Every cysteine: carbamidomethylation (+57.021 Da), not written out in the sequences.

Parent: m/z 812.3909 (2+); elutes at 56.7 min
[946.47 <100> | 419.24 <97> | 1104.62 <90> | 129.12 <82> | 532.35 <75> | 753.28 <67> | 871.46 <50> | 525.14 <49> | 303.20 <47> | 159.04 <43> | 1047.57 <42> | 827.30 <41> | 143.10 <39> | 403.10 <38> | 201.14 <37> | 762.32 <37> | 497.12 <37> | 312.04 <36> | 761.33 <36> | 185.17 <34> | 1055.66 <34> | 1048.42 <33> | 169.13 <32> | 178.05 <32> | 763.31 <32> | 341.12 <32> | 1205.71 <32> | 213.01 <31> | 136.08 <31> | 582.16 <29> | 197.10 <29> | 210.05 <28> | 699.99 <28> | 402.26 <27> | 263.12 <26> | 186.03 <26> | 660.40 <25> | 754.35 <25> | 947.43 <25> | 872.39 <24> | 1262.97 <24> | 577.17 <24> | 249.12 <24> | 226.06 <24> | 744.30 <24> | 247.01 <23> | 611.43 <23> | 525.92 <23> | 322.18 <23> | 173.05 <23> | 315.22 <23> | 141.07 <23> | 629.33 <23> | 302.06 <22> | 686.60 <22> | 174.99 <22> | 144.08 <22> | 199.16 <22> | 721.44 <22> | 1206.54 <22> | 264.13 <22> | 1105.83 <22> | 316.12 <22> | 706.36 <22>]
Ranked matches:
  VDFGTGTGQGGDIPFR (0.99)
Mods: none | Formula: C71H106N20O24 | Monoisotopic mass: 1622.7689 Da | Error: -1.0 ppm | Bonds covered: 7 of 15 | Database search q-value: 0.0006 | Observed mass: 1622.767 Da | Order taken from the database: V1-G4, G8-Q9, G10-D12, I13-P14, F15-R16
Assignments: 197.10 b2-H2O, 322.18 y2, 402.26 y3-NH3, 419.24 y3 or b4, 532.35 y4, 577.17 b6, 629.33 y5-H2O, 660.40 b7-H2O, 744.30 y7-NH3, 761.33 y7, 946.47 y9, 947.43 y9 iso1, 1047.57 y10, 1048.42 y10 iso1, 1104.62 y11, 1205.71 y12, 1206.54 y12 iso1

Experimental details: Digestion enzyme: trypsin. The fragments were produced by HCD. Fragment masses are of low resolution, good to about 0.5 m/z.